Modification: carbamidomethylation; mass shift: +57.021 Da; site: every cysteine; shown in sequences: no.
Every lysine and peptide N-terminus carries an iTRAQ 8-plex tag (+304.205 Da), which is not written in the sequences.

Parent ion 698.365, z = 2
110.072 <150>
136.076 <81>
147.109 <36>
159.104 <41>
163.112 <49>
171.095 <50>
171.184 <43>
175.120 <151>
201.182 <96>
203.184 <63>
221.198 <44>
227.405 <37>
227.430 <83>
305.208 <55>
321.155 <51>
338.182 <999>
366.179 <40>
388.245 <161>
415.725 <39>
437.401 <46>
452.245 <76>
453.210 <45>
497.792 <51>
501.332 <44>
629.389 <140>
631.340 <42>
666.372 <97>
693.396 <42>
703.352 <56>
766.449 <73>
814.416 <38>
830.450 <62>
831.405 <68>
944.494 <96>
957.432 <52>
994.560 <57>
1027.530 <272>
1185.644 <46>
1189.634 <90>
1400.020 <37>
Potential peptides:
1) M[+15.9949]LQHIDYR	0.99
PTMs: oxidation on M1 | Elemental formula: C54[13C]7H98N17[15N]O17S | Backbone bonds with an ion: 7 of 7 | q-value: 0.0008 | Precursor neutral mass: 1394.715 Da
What each peak is:
110.072	H immonium
136.076	Y immonium
175.120	y1+
321.155	y2-NH3+
338.182	y2+
366.179	int(HID)
415.725	b4++
452.245	b1+
453.210	y3+
501.332	b2-CH4SO+
629.389	b3-CH4SO+
666.372	p-CH4SO++
693.396	b3+
703.352	y5+
766.449	b4-CH4SO+
830.450	b4+
831.405	y6+
944.494	y7+
994.560	b6-CH4SO+

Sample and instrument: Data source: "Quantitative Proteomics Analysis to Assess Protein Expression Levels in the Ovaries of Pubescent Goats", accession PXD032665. Taxonomy: Capra hircus. Experimental condition: strain: Anhui white goat; material: ovary; itraq mix: prepubertal and pubertal ovaries. Proteins were subjected to digestion with trypsin. Instrument: Q Exactive HF.